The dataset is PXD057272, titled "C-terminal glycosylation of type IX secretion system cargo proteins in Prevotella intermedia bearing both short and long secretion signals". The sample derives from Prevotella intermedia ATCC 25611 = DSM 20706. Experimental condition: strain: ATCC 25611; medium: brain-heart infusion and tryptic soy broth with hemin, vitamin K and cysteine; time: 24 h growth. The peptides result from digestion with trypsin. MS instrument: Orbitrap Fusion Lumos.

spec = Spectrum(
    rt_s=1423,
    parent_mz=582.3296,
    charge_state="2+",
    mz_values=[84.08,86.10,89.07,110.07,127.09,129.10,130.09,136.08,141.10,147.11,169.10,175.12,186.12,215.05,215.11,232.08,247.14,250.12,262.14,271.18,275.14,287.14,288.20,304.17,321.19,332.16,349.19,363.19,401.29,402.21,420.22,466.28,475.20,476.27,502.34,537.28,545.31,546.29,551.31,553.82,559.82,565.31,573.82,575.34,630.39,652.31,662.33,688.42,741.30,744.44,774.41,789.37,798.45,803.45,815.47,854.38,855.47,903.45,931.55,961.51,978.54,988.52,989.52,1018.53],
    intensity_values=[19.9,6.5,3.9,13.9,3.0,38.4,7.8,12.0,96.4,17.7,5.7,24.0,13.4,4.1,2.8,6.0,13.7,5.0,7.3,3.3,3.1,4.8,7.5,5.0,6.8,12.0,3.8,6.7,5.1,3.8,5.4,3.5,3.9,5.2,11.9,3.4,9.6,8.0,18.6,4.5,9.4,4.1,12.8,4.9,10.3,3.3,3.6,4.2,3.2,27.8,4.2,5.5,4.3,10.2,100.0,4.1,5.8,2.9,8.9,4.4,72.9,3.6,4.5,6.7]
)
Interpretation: K[+57.0215]YANQTLLR
Probability correct: 0.80
Close rivals: [+57.0215]-KYANQTLLR (0.10)
Protein match: Fructose-1,6-bisphosphate aldolase, class II (fba, A0A2A6ECV4)
Taxon: Prevotella intermedia
Neutral mass: 1162.645 Da
Labelled peaks (best match):
y1: 175.12
y2: 288.20
y3: 401.29
y4: 502.34
y5: 630.39
y6: 744.44
y7: 815.47
y8: 978.54
b2: 349.19
b3: 420.22
b5: 662.33
y2-NH3: 271.18
y7-NH3: 798.45
y8-NH3: 961.51
b2-NH3: 332.16
b3-H2O: 402.21
a2: 321.19
precursor-NH3++: 573.82
immonium L/I: 86.10
immonium Y: 136.08